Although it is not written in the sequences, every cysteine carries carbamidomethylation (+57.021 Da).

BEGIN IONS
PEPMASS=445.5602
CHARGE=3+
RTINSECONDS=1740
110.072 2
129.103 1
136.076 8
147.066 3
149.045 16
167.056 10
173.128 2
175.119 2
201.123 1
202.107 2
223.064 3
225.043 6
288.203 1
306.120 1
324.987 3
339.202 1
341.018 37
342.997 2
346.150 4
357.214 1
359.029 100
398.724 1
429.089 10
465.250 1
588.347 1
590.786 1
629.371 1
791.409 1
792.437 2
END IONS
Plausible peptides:
1) YNQHYNNLLR (90%)
Molecular formula: C59H87N19O17; Theoretical neutral mass: 1333.6527 Da; Measured neutral mass: 1333.659 Da; Order taken from the database: Y1-Q3, N6-L8
Matched peaks:
110.072 H immonium
136.076 Y immonium
175.119 y1
288.203 y2
465.250 y7^2
629.371 y5
792.437 y6

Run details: Sample source (organism): Homo sapiens. Protease: trypsin. The spectra come from Q Exactive, and fragmentation was by HCD.